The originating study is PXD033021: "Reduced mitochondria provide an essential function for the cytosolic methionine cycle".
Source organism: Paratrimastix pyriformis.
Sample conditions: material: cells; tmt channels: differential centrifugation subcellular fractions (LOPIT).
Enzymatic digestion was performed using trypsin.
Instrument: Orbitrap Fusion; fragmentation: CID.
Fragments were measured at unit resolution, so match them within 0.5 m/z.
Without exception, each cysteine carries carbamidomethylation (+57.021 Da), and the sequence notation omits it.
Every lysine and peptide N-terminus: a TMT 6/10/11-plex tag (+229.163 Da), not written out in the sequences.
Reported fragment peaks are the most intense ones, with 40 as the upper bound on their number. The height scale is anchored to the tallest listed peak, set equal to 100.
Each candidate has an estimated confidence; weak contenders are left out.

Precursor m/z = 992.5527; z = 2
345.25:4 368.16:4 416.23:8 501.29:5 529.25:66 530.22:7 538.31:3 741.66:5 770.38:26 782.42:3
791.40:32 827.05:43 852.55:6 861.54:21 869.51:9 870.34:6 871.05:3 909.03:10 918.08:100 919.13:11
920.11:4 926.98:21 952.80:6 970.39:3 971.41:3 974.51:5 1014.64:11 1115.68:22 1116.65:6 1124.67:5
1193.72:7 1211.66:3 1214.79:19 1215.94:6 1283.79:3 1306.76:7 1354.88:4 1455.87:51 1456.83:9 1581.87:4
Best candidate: DALPGSPFTPAAQVASIL
Match probability: 99%
Elemental formula: C88[13C]4H147N20[15N]O27
Theoretical neutral mass: 1983.0880 Da
Precursor mass error: +1.4 ppm
Share of listed intensity explained: 47%
Cleavages seen: 8 of 17
Organism: Paratrimastix pyriformis
Residues whose order the peaks leave open: P4-S6, P7-F8, P10-A12, Q13-V14, A15-L18
Marked peaks:
b1	345.25
b2	416.23
a3	501.29
b3	529.25
b3 13C	530.22
b6	770.38
y9-NH3	852.55
y9	869.51
y9 13C	870.34
b8	1014.64
b9	1115.68
b9 13C	1116.65
y12	1214.79
y12 13C	1215.94
b12	1354.88
y15	1455.87
y15 13C	1456.83
b14	1581.87